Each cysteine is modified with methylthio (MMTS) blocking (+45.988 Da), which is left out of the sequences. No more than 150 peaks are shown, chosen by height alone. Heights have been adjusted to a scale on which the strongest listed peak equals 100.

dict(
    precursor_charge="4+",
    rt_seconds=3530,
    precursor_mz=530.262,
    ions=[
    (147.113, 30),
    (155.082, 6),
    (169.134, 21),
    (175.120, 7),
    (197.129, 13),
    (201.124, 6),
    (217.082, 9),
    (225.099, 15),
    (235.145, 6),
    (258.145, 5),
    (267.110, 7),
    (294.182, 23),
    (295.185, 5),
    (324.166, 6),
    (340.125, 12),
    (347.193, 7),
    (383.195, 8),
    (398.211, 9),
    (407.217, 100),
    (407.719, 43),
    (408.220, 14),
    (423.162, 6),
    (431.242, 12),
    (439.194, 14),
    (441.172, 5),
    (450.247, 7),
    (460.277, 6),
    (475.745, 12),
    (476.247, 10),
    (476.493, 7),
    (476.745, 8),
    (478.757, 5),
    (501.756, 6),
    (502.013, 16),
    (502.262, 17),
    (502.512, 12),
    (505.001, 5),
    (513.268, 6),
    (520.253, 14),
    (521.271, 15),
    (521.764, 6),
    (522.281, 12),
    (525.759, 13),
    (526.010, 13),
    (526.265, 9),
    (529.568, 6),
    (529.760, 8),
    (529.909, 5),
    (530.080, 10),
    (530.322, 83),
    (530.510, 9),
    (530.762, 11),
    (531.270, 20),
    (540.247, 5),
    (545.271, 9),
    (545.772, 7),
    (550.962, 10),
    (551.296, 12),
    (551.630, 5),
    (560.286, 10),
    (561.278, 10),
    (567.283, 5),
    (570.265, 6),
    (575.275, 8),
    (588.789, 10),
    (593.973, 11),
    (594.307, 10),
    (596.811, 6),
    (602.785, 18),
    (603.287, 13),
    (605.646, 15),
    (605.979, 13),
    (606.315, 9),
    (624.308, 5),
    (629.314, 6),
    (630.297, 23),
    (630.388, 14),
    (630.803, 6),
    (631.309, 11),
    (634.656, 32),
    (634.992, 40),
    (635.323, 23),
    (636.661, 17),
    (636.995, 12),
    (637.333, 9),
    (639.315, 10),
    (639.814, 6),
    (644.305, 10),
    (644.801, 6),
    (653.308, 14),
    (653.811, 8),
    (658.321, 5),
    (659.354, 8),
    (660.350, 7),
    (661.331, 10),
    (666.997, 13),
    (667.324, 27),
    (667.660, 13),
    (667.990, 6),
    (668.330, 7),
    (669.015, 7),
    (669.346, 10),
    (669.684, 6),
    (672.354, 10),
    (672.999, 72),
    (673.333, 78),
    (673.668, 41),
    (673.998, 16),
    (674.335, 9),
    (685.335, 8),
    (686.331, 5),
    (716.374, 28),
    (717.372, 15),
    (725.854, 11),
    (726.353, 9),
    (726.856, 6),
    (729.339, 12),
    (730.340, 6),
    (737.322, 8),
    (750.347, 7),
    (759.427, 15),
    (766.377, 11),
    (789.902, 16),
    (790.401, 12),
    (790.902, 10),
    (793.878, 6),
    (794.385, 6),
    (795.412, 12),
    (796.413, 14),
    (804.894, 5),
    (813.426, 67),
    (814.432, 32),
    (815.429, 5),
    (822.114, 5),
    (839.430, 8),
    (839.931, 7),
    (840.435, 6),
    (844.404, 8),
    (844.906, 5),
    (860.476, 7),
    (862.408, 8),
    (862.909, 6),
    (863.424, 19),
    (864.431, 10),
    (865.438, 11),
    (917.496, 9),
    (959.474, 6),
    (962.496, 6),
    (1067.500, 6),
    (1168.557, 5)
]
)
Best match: TN(deam)SHVKEELEHPGVEHFK 0.95
Modifications: deamidation on N2
Molecular formula: C93H140N26O31
Calculated mass: 2117.0178 Da
Intensity explained: 57%
Backbone bonds with an ion: 17 of 17
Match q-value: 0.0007
Protein match: PHD finger protein 3 (PHF3, Q92576)
Location: 639-656
Annotation:
147.113	y1
294.182	y2
431.242	y3
560.286	y4
659.354	y5
716.374	y6
813.426	y7
407.217	y7++
475.745	y8++
596.811	y10++
398.211	y10+++
661.331	y11++
725.854	y12++
789.902	y13++
839.430	y14++
605.646	y15+++
634.656	y16+++
476.247	y16++++
672.999	y17+++
505.001	y17++++
217.082	b2
441.172	b4
540.247	b5
520.253	b9++
1168.557	b10
653.308	b11++
844.404	b15++
795.412	y7-H2O
423.162	b4-H2O
644.305	b11-H2O++
525.759	precursor-H2O++++
526.010	precursor-NH3++++
155.082	int PG
225.099	int SH
258.145	int KE
267.110	int EH
324.166	int SHV
340.125	int N(deam)SH
383.195	int PGVE
439.194	int N(deam)SHV
667.324	int PGVEHF
295.185	y2 13C
407.719	y7++ 13C
408.220	y7++ 13C2
476.493	y16++++ 13C
476.745	y16++++ 13C2
526.265	precursor-NH3++++ 13C
605.979	y15+++ 13C
606.315	y15+++ 13C2
634.992	y16+++ 13C
635.323	y16+++ 13C2
644.801	b11-H2O++ 13C
653.811	b11++ 13C
668.330	int PGVEHF 13C
673.333	y17+++ 13C
673.668	y17+++ 13C2
673.998	y17+++ 13C3
717.372	y6 13C
726.353	y12++ 13C
726.856	y12++ 13C2
790.401	y13++ 13C
790.902	y13++ 13C2
814.432	y7 13C
815.429	y7 13C2
839.931	y14++ 13C
840.435	y14++ 13C2
844.906	b15++ 13C

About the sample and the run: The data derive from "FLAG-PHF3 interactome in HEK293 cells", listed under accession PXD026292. Origin (species): Homo sapiens. Recorded for this sample: strain: HEK293T; material: cells (anti-FLAG immunoprecipitate); time: 48 h after transfection. Peptides were produced with trypsin as the protease. Acquisition: HCD on Q Exactive.